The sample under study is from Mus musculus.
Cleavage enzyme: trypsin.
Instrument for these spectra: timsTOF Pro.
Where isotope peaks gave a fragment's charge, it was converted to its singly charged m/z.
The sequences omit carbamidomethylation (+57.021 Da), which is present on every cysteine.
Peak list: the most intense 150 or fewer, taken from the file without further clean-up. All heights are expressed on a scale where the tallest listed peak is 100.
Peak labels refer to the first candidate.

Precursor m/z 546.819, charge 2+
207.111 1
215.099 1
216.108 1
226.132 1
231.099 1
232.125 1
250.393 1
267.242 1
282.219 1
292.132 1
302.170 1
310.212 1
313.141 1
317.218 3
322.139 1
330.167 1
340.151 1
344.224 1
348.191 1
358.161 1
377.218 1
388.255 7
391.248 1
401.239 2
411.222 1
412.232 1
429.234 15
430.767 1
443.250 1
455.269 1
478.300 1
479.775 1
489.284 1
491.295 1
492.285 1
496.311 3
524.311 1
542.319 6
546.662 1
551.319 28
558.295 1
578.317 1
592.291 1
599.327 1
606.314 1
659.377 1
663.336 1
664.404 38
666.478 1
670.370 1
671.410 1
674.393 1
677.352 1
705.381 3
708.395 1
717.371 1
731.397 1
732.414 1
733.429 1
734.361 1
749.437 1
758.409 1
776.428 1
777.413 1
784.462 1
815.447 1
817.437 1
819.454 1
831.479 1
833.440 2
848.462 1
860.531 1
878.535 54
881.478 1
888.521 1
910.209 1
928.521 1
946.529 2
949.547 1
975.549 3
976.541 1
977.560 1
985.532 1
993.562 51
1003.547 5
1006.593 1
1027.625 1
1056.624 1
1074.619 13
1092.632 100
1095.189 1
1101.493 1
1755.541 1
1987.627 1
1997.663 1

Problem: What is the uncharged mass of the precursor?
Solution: The m/z less the proton mass (1.00728), all multiplied by 2, is 1091.623 Da.

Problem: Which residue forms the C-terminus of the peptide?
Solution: Lysine, K.

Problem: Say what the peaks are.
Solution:
- 317.218: y(3)
- 388.255: y(4)
- 551.319: y(5)
- 664.404: y(6)
- 878.535: y(7)
- 993.562: y(8)
- 429.234: b(3)
- 542.319: b(4)
- 705.381: b(5)
- 833.440: b(7)
- 946.529: b(8)
- 975.549: y(8)-H2O
- 976.541: y(8)-NH3
- 411.222: b(3)-H2O
- 524.311: b(4)-H2O
- 758.409: b(6)-H2O
- 928.521: b(8)-H2O
- 401.239: a(3)
- 1092.632: parent
- 302.170: DK(hib)-CO internal
- 330.167: DK(hib) internal
- 348.191: LYA internal
- 443.250: DK(hib)L internal
- 606.314: DK(hib)LY internal

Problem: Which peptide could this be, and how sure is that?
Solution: VDK(hib)LYAGLK [fairly confident]

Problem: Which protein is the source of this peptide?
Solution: Spectrin beta chain, non-erythrocytic 1 (Sptbn1, Q62261), residues 1676 to 1684.

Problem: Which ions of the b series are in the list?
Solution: b3, b4, b5, b7 and b8.

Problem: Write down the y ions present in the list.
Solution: y3, y4, y5, y6, y7 and y8.

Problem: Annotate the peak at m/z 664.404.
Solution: At m/z 664.404 the ion is y(6), which denotes the last 6 residues (LYAGLK), charge 1+.